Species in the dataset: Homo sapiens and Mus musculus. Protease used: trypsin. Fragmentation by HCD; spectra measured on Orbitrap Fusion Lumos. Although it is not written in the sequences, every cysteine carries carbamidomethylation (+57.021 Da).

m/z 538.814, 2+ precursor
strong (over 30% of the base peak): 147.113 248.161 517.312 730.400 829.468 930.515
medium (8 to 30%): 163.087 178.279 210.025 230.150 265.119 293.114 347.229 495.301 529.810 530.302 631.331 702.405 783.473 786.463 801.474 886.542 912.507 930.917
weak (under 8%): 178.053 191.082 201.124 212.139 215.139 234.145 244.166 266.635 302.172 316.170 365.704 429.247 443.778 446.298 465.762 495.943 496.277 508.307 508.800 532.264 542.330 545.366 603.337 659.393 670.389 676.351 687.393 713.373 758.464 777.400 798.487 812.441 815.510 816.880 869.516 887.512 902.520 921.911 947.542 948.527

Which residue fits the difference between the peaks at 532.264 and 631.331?
The spacing comes out at 99.067. That corresponds to valine (V), residue mass 99.068.

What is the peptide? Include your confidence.
(+43.01)-FANRVVVTK
Assignment confidence: very likely
Runners-up: n/a

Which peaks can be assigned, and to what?
- 147.113: y1
- 248.161: y2
- 347.229: y3
- 446.298: y4
- 545.366: y5
- 815.510: y7
- 886.542: y8
- 443.778: y8++
- 191.082: b1
- 532.264: b4
- 266.635: b4++
- 631.331: b5
- 316.170: b5++
- 730.400: b6
- 365.704: b6++
- 829.468: b7
- 930.515: b8
- 465.762: b8++
- 230.150: y2-H2O
- 215.139: y4-NH3++
- 798.487: y7-NH3
- 869.516: y8-NH3
- 713.373: b6-NH3
- 812.441: b7-NH3
- 912.507: b8-H2O
- 163.087: a1
- 603.337: a5
- 702.405: a6
- 801.474: a7
- 902.520: a8
- 529.810: precursor-H2O++
- 530.302: precursor-NH3++
- 201.124: VT internal

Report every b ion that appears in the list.
b1, b4, b5, b6, b7 and b8.

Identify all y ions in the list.
y1, y2, y3, y4, y5, y7 and y8.

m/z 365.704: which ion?
Assignment for m/z 365.704: b6++, i.e. the first 6 residues (FANRVV), charge 2+.

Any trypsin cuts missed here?
Yes, 1; the enzyme did not cut after R4.